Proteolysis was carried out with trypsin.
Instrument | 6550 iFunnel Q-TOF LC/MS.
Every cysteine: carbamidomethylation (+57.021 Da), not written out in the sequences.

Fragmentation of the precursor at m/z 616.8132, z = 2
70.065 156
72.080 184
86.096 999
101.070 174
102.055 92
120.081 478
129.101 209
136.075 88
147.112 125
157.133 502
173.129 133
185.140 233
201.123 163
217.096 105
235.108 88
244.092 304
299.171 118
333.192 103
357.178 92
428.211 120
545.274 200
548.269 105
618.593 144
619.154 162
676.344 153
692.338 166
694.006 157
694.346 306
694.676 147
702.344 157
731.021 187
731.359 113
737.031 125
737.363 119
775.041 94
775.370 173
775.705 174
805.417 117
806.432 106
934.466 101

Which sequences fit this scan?
#1 ALNELFPDWK	99%

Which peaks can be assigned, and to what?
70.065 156 P immonium
72.080 184 ?
86.096 999 L/I immonium
101.070 174 ?
102.055 92 E immonium
120.081 478 F immonium
129.101 209 y1-H2O
136.075 88 ?
147.112 125 y1
157.133 502 a2
173.129 133 ?
185.140 233 ?
201.123 163 ?
217.096 105 ?
235.108 88 ?
244.092 304 int NE
299.171 118 b3
333.192 103 y2
357.178 92 int LNE
428.211 120 b4
545.274 200 y4
548.269 105 ?
618.593 144 ?
619.154 162 ?
676.344 153 ?
692.338 166 y5
694.006 157 ?
694.346 306 ?
694.676 147 ?
702.344 157 ?
731.021 187 ?
731.359 113 ?
737.031 125 ?
737.363 119 ?
775.041 94 ?
775.370 173 ?
775.705 174 ?
805.417 117 y6
806.432 106 ?
934.466 101 y7